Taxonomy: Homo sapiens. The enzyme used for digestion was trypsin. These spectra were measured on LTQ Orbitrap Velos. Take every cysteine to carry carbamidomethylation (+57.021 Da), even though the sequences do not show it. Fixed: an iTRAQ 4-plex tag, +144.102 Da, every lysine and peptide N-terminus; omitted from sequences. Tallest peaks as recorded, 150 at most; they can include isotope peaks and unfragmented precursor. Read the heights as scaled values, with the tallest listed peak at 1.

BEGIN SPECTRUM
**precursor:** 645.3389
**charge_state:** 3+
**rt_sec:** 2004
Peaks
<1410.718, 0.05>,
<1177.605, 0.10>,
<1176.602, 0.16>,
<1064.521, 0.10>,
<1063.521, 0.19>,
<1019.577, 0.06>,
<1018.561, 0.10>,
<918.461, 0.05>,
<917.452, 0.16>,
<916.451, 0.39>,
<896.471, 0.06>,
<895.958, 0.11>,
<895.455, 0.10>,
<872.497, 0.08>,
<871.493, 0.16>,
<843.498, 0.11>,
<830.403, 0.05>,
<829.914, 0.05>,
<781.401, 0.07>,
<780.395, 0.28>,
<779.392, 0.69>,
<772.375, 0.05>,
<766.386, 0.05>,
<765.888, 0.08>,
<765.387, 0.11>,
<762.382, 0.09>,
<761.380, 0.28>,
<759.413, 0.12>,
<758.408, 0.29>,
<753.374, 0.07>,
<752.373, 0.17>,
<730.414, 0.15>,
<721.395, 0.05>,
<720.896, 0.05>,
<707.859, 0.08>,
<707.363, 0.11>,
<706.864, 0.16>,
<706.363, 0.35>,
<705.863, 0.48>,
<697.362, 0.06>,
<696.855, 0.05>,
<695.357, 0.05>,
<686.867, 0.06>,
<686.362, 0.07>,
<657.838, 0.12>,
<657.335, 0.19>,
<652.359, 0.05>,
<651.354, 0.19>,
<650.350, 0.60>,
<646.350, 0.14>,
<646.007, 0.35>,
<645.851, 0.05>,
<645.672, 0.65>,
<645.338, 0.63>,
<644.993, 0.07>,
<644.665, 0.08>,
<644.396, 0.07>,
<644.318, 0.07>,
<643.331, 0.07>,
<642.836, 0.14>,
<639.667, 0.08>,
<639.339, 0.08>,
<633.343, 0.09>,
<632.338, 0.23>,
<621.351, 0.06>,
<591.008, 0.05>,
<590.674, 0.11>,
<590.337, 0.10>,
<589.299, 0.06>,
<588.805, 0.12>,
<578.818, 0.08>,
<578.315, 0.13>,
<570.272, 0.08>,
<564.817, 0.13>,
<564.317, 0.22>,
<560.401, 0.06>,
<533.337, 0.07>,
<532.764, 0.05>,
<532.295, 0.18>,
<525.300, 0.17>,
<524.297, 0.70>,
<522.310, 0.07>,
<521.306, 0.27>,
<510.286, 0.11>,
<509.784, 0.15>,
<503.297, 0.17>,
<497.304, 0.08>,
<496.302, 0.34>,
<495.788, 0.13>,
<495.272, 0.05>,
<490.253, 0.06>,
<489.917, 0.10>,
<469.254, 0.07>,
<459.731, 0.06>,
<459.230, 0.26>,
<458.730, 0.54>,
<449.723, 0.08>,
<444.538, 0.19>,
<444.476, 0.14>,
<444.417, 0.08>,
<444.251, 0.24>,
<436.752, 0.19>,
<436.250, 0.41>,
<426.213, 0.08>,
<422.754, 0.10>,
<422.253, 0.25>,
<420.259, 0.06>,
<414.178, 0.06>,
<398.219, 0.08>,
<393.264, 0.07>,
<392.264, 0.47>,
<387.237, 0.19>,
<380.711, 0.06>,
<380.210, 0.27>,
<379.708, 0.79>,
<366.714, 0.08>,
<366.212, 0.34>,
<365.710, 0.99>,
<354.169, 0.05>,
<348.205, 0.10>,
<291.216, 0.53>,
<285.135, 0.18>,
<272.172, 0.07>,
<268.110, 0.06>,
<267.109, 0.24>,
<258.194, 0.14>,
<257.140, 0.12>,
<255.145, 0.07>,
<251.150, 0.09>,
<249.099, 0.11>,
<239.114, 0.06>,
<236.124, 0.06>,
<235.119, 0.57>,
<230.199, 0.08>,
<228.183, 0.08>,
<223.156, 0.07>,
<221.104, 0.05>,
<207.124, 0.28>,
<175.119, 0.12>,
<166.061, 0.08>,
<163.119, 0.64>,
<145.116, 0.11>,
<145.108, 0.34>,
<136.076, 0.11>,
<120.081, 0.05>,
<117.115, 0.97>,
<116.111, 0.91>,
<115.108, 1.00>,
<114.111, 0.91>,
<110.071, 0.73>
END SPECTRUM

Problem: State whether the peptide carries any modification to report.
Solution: No, nothing to report.

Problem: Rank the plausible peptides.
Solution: IEHPHLFHEEETK [secure, 99%]

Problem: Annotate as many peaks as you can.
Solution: [(110.07, "immonium H"), (114.11, "reporter"), (115.11, "reporter"), (116.11, "reporter"), (117.12, "reporter"), (120.08, "immonium F"), (207.12, "internal-HP-CO"), (223.16, "internal-HL-CO"), (230.20, "a(1)+"), (235.12, "internal-HP"), (236.12, "internal-HP isotope"), (239.11, "internal-EH-CO"), (249.10, "internal-EH-H2O"), (251.15, "internal-HL"), (257.14, "internal-FH-CO"), (258.19, "b(1)+"), (267.11, "internal-EH"), (268.11, "internal-EH isotope"), (285.14, "internal-FH"), (291.22, "y(1)+"), (348.21, "internal-PHL"), (379.71, "b(5)++"), (380.21, "b(5)++ isotope"), (380.71, "b(5)++ 2nd isotope"), (387.24, "b(2)+"), (392.26, "y(2)+"), (393.26, "y(2)+ isotope"), (398.22, "internal-HLF"), (414.18, "internal-FHE"), (436.25, "b(6)++"), (436.75, "b(6)++ isotope"), (449.72, "y(6)-H2O++"), (458.73, "y(6)++"), (459.23, "y(6)++ isotope"), (459.73, "y(6)++ 2nd isotope"), (495.27, "internal-PHLF"), (496.30, "a(3)+"), (497.30, "a(3)+ isotope"), (503.30, "y(3)-H2O+"), (509.78, "b(7)++"), (510.29, "b(7)++ isotope"), (521.31, "y(3)+"), (522.31, "y(3)+ isotope"), (524.30, "b(3)+"), (525.30, "b(3)+ isotope"), (578.32, "b(8)++"), (578.82, "b(8)++ isotope"), (588.81, "y(8)++"), (621.35, "b(4)+"), (632.34, "y(4)-H2O+"), (633.34, "y(4)-H2O+ isotope"), (639.34, "p-H2O+++"), (639.67, "p-H2O+++ isotope"), (642.84, "b(9)++"), (645.34, "p+++"), (645.67, "p+++ isotope"), (646.01, "p+++ 2nd isotope"), (650.35, "y(4)+"), (651.35, "y(4)+ isotope"), (652.36, "y(4)+ 2nd isotope"), (657.34, "y(9)++"), (657.84, "y(9)++ isotope"), (696.86, "y(10)-H2O++"), (697.36, "y(10)-H2O++ isotope"), (705.86, "y(10)++"), (706.36, "y(10)++ isotope"), (706.86, "y(10)++ 2nd isotope"), (707.36, "y(10)++ 3rd isotope"), (730.41, "a(5)+"), (758.41, "b(5)+"), (759.41, "b(5)+ isotope"), (761.38, "y(5)-H2O+"), (762.38, "y(5)-H2O+ isotope"), (765.39, "y(11)-H2O++"), (765.89, "y(11)-H2O++ isotope"), (766.39, "y(11)-H2O++ 2nd isotope"), (779.39, "y(5)+"), (780.40, "y(5)+ isotope"), (781.40, "y(5)+ 2nd isotope"), (829.91, "y(12)-H2O++"), (830.40, "y(12)-NH3++"), (843.50, "a(6)+"), (871.49, "b(6)+"), (872.50, "b(6)+ isotope"), (916.45, "y(6)+"), (917.45, "y(6)+ isotope"), (918.46, "y(6)+ 2nd isotope"), (1018.56, "b(7)+"), (1063.52, "y(7)+"), (1064.52, "y(7)+ isotope"), (1176.60, "y(8)+"), (1177.61, "y(8)+ isotope"), (1410.72, "y(10)+")]

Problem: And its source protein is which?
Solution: tRNA pseudouridine(38/39) synthase (PUS3, Q9BZE2), residues 436 to 448.

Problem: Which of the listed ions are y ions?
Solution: y1, y2, y3, y4, y5, y6, y7, y8, y9 and y10.